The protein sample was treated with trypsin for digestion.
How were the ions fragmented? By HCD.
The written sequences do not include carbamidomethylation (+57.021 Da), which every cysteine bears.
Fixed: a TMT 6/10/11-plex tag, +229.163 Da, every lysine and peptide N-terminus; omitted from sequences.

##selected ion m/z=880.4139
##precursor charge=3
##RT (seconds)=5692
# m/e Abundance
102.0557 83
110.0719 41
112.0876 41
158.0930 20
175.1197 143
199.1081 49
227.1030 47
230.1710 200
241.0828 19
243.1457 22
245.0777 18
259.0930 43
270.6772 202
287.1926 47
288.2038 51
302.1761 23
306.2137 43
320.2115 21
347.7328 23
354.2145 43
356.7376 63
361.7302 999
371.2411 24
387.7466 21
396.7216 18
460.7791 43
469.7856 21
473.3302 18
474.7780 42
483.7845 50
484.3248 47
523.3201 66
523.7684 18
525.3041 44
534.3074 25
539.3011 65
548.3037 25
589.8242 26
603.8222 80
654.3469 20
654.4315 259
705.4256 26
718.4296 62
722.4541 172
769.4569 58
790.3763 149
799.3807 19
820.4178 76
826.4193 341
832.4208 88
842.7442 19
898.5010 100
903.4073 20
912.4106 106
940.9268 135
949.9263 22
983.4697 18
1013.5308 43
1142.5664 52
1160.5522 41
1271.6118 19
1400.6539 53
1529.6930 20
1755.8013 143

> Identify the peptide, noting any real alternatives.
#1 GPRVT(ph)PEEEEEDEDGIIM(ox)IR	99%

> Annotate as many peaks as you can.
175.1197 = y1; 288.2038 = y2; 718.4296 = y6; 287.1926 = b1; 270.6772 = b3²⁺; 320.2115 = b4²⁺; 523.7684 = b7²⁺; 158.0930 = y1-NH3; 371.2411 = y3-CH4SO; 484.3248 = y4-CH4SO; 654.4315 = y6-CH4SO; 769.4569 = y7-CH4SO; 898.5010 = y8-CH4SO; 1013.5308 = y9-CH4SO; 1142.5664 = y10-CH4SO; 1271.6118 = y11-CH4SO; 1400.6539 = y12-CH4SO; 1529.6930 = y13-CH4SO; 1755.8013 = y15-CH4SO; 523.3201 = b3-NH3; 722.4541 = b5-H3PO4; 361.7302 = b5-H3PO4²⁺; 474.7780 = b7-H3PO4²⁺; 539.3011 = b8-H3PO4²⁺; 603.8222 = b9-H3PO4²⁺; 790.3763 = b12-H3PO4²⁺; 912.4106 = b14-H3PO4²⁺; 940.9268 = b15-H3PO4²⁺; 199.1081 = int(PE-CO); 227.1030 = int(PE); 241.0828 = int(EE-H2O); 245.0777 = int(ED); 259.0930 = int(EE); 102.0557 = Imm-E; 112.0876 = Imm-R-NH3; 230.1710 = tag ion

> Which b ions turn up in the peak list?
b1, b3, b4 and b7.

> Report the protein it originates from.
Sodium/hydrogen exchanger 1 (Slc9a1, Q61165), residues 751 to 770.